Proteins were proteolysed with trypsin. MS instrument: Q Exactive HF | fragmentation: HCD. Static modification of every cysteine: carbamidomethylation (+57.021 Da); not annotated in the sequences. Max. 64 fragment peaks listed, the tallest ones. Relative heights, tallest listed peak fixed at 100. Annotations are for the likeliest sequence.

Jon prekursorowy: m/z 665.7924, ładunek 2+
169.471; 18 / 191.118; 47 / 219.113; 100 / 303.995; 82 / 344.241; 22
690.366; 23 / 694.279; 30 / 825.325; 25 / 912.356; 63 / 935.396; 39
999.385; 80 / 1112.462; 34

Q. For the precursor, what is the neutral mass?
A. 1329.570 Da, obtained as 2 × (m/z − 1.00728).

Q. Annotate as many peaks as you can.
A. {"191.118": "a2", "219.113": "b2", "694.279": "y5", "825.325": "y6", "912.356": "y7", "999.385": "y8", "1112.462": "y9"}

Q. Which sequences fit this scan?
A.
- FALSSMDM(+15.99)EQR (high)